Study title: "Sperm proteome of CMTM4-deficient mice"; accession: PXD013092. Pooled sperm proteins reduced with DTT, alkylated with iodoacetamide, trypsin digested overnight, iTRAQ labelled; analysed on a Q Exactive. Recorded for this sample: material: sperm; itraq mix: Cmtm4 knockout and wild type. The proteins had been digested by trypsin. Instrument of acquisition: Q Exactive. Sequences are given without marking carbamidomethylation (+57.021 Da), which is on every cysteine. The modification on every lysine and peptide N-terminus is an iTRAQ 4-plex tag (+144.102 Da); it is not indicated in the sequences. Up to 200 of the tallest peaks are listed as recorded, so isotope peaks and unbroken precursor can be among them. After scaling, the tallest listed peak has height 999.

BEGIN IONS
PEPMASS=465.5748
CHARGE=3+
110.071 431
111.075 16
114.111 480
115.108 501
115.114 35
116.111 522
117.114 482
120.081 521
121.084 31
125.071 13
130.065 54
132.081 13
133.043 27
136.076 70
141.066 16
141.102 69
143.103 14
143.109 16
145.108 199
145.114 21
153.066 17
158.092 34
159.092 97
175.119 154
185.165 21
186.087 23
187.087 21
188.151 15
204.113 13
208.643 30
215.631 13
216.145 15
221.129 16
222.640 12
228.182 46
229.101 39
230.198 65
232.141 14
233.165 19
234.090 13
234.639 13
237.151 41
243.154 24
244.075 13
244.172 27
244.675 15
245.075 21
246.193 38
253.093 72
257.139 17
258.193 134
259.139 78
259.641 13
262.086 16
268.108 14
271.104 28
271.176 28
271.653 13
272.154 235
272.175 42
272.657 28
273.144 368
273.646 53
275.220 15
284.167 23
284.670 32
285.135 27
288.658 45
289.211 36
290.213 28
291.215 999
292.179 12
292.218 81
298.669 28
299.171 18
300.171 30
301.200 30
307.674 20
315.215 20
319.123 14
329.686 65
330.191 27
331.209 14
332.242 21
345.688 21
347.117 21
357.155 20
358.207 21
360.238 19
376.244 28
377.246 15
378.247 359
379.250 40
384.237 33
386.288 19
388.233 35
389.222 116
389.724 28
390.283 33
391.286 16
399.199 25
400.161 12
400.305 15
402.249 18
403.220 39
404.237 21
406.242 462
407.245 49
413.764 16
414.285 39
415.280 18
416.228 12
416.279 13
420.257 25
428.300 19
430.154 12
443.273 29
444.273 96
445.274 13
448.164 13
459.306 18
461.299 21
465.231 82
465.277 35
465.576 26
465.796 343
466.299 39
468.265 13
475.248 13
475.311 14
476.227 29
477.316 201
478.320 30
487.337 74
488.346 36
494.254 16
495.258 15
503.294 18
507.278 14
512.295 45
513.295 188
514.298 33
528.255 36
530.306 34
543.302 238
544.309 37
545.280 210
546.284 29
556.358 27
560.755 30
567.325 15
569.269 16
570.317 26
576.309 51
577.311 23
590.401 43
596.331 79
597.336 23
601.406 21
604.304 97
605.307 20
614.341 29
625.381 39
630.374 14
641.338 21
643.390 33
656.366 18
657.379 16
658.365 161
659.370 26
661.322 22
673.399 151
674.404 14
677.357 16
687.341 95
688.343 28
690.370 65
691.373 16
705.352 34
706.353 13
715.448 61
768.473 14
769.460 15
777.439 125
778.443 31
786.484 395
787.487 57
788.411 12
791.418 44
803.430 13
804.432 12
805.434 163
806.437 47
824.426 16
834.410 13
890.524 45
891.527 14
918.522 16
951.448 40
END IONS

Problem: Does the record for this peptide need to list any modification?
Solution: No, none.

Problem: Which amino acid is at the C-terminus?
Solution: The residue is lysine (K).

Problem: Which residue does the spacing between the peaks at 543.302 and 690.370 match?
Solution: Here the gap is 147.068, a match for phenylalanine (F) with its residue mass of 147.068.

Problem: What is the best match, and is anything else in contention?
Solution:
  LWCTFHDK: secure, 99%

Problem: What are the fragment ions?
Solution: immonium H (110.071), immonium H isotope (111.075), reporter ion (114.111), reporter ion (115.108), reporter ion (115.114), reporter ion (116.111), reporter ion (117.114), immonium F (120.081), immonium F isotope (121.084), immonium C(cam) (133.043), whole tag (145.108), immonium W (159.092), a_1 (230.198), CT-CO internal (234.090), CT-H2O internal (244.075), HD internal (253.093), FH-CO internal (257.139), b_1 (258.193), CT internal (262.086), y_3++ (272.154), y_3++ isotope (272.657), FH internal (285.135), y_1 (291.215), y_1 isotope (292.218), WC-CO internal (319.123), y_4++ (345.688), WC internal (347.117), y_2-H2O (388.233), FHD internal (400.161), y_2 (406.242), y_2 isotope (407.245), WCT-H2O internal (430.154), b_2 (444.273), b_2 isotope (445.274), WCT internal (448.164), prec+++ (465.576), y_6++ (476.227), y_3 (543.302), y_3 isotope (544.309), y_7-NH3++ (560.755), y_7++ (569.269), a_3 (576.309), a_3 isotope (577.311), b_3 (604.304), b_3 isotope (605.307), a_4 (677.357), b_4-H2O (687.341), b_4-H2O isotope (688.343), y_4 (690.370), y_4 isotope (691.373), b_4 (705.352), b_4 isotope (706.353), y_5 (791.418), b_5-H2O (834.410), y_6 (951.448)

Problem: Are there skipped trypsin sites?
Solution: No missed sites.

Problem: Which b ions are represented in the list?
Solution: b1, b2, b3 and b4.

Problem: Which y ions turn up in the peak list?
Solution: y1, y2, y3, y4, y5, y6 and y7.